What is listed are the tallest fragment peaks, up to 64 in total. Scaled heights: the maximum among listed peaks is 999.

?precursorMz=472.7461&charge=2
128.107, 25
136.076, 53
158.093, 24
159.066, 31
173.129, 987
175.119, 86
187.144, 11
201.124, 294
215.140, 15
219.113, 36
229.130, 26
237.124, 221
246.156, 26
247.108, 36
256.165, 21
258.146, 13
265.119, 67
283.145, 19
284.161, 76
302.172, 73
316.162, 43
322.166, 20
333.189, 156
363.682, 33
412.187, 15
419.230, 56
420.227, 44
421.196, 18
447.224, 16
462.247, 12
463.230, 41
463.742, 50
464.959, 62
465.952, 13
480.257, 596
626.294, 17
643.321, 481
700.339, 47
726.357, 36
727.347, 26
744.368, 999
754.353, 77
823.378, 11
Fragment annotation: [(175.119, "y(1)"), (246.156, "y(2)"), (333.189, "y(3)"), (480.257, "y(4)"), (643.321, "y(5)"), (322.166, "y(5)(2+)"), (744.368, "y(6)"), (201.124, "b(2)"), (302.172, "b(3)"), (158.093, "y(1)-NH3"), (229.130, "y(2)-NH3"), (316.162, "y(3)-NH3"), (462.247, "y(4)-H2O"), (463.230, "y(4)-NH3"), (626.294, "y(5)-NH3"), (726.357, "y(6)-H2O"), (727.347, "y(6)-NH3"), (363.682, "y(6)-H2O(2+)"), (420.227, "y(7)-H2O(2+)"), (284.161, "b(3)-H2O"), (447.224, "b(4)-H2O"), (173.129, "a(2)"), (463.742, "precursor-H2O(2+)"), (187.144, "int LT-CO"), (215.140, "int LT"), (237.124, "int TY-CO"), (247.108, "int TY-H2O"), (265.119, "int TY"), (412.187, "int TYF"), (136.076, "Y immonium")]
Candidate sequences:
1. SLTYFSAR: secure, 99%
Formula: C43H65N11O13; Calculated monoisotopic mass: 943.4763 Da; Mass error: +1.4 ppm; Intensity explained: 91%; Bond coverage: 6 of 7; Protein: Large ribosomal subunit protein bL35m (MRPL35, Q9NZE8); Residues: 93-100; Neutral mass: 943.478 Da; Order not fixed by the main ion series: S1-L2

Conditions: Sample organism: Homo sapiens. Proteolysis was carried out with trypsin. The method of fragmentation was HCD.